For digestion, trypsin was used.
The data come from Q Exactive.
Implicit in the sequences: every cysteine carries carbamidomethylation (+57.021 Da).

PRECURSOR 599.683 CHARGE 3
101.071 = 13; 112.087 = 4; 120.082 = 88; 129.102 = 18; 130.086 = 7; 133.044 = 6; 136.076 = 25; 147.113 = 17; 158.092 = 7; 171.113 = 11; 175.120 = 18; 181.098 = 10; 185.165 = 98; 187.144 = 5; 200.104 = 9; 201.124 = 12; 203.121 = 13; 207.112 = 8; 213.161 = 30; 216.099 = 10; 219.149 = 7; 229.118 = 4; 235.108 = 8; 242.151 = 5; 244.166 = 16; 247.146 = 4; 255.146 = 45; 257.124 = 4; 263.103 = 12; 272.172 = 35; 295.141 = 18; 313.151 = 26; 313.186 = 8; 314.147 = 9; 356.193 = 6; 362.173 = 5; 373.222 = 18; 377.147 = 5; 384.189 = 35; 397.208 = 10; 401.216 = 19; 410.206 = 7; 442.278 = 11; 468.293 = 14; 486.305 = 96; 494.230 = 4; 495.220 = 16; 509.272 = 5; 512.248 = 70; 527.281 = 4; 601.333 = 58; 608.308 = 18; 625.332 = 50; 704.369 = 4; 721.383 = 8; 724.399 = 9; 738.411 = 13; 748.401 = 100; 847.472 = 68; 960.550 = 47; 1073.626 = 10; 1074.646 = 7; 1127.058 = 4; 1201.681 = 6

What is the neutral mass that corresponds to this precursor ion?
1796.027 Da, the result of (m/z minus 1.00728) times 3.

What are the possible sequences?
* IVPTNAQILVFDLTPR (prob. 0.99)

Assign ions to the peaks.
175.120 -> y1+ | 272.172 -> y2+ | 373.222 -> y3+ | 486.305 -> y4+ | 601.333 -> y5+ | 748.401 -> y6+ | 847.472 -> y7+ | 960.550 -> y8+ | 1073.626 -> y9+ | 1201.681 -> y10+ | 213.161 -> b2+ | 724.399 -> b7+ | 158.092 -> y1-NH3+ | 255.146 -> y2-NH3+ | 356.193 -> y3-NH3+ | 468.293 -> y4-H2O+ | 185.165 -> a2+ | 200.104 -> int AQ | 201.124 -> int DL-CO | 216.099 -> int TN | 219.149 -> int VF-CO | 229.118 -> int DL | 235.108 -> int FD-CO | 242.151 -> int QI | 247.146 -> int VF | 263.103 -> int FD | 295.141 -> int PTN-H2O | 313.151 -> int PTN | 313.186 -> int AQI | 314.147 -> int NAQ | 362.173 -> int VFD | 384.189 -> int PTNA | 512.248 -> int PTNAQ | 625.332 -> int PTNAQI | 101.071 -> immonium Q | 112.087 -> immonium R-NH3 | 120.082 -> immonium F

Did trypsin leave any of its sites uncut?
No site was missed.

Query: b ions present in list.
b2 and b7.

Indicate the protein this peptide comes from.
Band 7 domain-containing protein (HMPREF9195_01423, A0AA87NLM6, Treponema medium), residues 60 to 75.

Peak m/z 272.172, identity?
At m/z 272.172 the ion is y2+, which denotes the last 2 residues (PR), charge 1+.